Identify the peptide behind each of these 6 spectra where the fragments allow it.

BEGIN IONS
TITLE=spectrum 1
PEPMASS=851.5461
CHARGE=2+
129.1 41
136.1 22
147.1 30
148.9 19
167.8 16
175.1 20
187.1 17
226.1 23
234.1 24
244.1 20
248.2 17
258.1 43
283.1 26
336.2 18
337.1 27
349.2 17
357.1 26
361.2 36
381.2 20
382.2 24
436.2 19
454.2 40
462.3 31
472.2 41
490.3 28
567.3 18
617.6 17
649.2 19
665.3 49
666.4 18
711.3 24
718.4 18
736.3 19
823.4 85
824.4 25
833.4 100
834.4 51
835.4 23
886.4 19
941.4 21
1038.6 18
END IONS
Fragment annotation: none
Match: unidentified
Observed mass: 1701.078 Da

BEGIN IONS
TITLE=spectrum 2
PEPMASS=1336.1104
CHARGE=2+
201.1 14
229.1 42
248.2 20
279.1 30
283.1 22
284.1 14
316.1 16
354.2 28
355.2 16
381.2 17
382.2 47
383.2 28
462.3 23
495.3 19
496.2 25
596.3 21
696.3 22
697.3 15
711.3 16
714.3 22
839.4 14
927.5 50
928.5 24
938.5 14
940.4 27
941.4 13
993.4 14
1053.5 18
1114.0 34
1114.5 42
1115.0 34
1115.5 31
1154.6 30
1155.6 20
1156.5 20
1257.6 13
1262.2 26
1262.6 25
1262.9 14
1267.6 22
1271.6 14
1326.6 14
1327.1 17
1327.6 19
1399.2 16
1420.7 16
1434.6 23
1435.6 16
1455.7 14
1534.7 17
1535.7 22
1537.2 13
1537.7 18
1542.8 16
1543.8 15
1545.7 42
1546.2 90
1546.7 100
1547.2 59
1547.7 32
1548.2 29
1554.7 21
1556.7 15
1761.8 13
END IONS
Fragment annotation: none
Match: no reliable match
Observed mass: 2670.206 Da

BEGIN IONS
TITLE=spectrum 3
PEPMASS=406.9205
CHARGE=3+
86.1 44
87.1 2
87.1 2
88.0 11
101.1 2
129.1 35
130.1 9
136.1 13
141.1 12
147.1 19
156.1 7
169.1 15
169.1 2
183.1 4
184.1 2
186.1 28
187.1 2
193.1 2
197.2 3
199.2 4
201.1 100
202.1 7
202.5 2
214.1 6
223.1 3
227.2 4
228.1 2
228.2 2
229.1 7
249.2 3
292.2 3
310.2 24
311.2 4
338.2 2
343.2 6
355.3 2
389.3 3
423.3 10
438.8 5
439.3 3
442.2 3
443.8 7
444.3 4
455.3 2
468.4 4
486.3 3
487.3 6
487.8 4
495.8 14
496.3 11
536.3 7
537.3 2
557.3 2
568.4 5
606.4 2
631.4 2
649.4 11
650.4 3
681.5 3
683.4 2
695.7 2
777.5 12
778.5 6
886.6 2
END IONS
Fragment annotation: 147.1 -> y1 +K; 343.2 -> y3 +PV; 442.2 -> y4 +V; 496.3 -> y9++; 777.5 -> b7; 389.3 -> b7++; 129.1 -> y1-H2O; 229.1 -> y2-NH3; 86.1 -> immonium L/I; 778.5 -> b7 isotope
Match: [Acetyl]-KGPELPLVPVK
Reliability: strong
Monoisotopic mass: 1217.7384 Da
Protein's organism: Homo sapiens
Observed mass: 1217.740 Da

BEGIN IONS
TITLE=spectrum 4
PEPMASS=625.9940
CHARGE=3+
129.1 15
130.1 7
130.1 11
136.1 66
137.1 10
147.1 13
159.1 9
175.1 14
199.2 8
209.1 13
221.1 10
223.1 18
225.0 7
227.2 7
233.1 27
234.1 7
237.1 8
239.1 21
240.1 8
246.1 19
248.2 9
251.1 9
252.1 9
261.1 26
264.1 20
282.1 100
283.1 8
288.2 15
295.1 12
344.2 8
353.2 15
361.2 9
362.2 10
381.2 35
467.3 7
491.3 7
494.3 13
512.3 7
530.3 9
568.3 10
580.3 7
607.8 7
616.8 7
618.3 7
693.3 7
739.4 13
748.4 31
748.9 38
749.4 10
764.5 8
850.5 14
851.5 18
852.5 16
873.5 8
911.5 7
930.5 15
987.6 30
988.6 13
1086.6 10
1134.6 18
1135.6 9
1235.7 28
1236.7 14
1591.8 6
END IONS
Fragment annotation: none
Match: not identified
Observed mass: 1874.960 Da

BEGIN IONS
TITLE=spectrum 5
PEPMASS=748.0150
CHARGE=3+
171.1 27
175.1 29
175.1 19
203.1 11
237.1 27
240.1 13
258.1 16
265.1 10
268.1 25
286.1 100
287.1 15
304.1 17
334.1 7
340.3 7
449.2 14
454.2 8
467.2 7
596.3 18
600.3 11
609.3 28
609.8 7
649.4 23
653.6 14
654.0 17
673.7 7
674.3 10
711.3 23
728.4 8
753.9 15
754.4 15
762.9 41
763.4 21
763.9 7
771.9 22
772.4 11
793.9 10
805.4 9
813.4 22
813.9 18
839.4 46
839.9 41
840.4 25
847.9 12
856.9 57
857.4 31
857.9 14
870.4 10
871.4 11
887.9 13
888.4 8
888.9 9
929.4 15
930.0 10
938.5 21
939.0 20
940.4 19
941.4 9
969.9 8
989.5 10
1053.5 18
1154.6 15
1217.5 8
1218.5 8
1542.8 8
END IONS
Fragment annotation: 175.1 -> y1 +R; 304.1 -> y2 +E; 762.9 -> y5 +EYS[Phospho]; 989.5 -> y7 +PE; 1217.5 -> y9 +EV; 609.3 -> y9++; 856.9 -> y13++; 1154.6 -> b9; 805.4 -> b13++; 969.9 -> b15++ +YS[Phospho]; 286.1 -> y2-H2O; 600.3 -> y9-H2O++; 334.1 -> b5-H2O++; 449.2 -> b7++ or y10+++
Match: [Acetyl]-EEVERLVKEVPEEYS[Phospho]ER
Reliability: moderate
Other candidates: [Acetyl]-EEVERLVKEVPEEY[Phospho]SER (very weak)
Positional isomers that this scan does not fully resolve.
Protein's organism: Homo sapiens
Observed mass: 2241.023 Da

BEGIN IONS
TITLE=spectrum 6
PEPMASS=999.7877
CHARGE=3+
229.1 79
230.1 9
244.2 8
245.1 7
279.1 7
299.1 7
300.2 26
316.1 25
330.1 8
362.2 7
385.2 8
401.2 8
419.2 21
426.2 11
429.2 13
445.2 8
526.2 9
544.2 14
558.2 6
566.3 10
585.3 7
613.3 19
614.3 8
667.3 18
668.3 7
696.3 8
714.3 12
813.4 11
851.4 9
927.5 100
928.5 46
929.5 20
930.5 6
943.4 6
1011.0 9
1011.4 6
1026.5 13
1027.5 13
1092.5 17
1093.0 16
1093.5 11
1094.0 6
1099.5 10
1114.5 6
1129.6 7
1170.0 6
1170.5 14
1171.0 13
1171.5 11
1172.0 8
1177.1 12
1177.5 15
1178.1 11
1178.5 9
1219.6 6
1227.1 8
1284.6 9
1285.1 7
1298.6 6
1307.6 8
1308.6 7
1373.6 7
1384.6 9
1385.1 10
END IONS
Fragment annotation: none
Match: not identified
Observed mass: 2996.341 Da

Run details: Sampled organism(s): Homo sapiens. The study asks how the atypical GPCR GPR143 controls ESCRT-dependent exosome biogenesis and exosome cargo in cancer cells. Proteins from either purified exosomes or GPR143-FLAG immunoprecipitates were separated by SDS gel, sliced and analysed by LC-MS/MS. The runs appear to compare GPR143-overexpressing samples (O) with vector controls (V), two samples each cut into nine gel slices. Source instrument: Q Exactive. Expect fragment mass errors of up to 0.5 m/z.